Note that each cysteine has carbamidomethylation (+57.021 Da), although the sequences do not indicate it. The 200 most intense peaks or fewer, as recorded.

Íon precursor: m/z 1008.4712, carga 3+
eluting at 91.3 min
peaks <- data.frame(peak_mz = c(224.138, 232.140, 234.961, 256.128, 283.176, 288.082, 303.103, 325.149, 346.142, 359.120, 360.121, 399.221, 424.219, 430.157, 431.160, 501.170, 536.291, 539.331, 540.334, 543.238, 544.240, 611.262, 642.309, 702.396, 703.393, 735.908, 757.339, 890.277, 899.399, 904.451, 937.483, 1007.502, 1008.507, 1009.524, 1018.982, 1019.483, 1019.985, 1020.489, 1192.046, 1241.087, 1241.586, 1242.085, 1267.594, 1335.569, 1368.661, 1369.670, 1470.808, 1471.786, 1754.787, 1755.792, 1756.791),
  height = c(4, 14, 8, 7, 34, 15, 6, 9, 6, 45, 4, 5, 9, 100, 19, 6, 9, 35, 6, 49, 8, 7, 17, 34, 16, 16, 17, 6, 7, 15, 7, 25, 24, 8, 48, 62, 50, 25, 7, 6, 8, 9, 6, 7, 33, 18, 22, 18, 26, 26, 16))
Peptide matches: {"(fo)-SGDAAIVDMVPGKPMCVESFSDYPPLGR": "40%"}
What each peak is:
- 232.140: y2
- 283.176: internal PGK
- 288.082: b3
- 346.142: internal VDM
- 359.120: b4
- 360.121: b4 13C
- 399.221: internal AIVD
- 430.157: b5
- 431.160: b5 13C
- 539.331: y5
- 540.334: y5 13C
- 543.238: b6
- 544.240: b6 13C
- 642.309: b7
- 702.396: y6
- 703.393: y6 13C
- 757.339: b8
- 904.451: y8
- 1018.982: y18^2+
- 1019.483: y18^2+ 13C
- 1019.985: y18^2+ 13C2
- 1020.489: y18^2+ 13C3
- 1241.087: y22^2+
- 1241.586: y22^2+ 13C
- 1242.085: y22^2+ 13C2
- 1267.594: y11
- 1368.661: y25^2+
- 1754.787: y15
- 1755.792: y15 13C
- 1756.791: y15 13C2

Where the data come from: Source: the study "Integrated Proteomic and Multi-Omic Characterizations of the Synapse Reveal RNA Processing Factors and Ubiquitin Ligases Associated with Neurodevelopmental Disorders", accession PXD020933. Species in the dataset: Homo sapiens and Mus musculus. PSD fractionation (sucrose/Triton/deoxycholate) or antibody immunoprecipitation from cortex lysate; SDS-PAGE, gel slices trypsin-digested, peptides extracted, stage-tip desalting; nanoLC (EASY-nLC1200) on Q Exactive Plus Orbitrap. Experimental condition: strain: hiPSC-derived induced neurons; material: induced neurons; time: 3 weeks; extract: postsynaptic density fraction. Protease: trypsin. For these spectra the fragmentation method was HCD.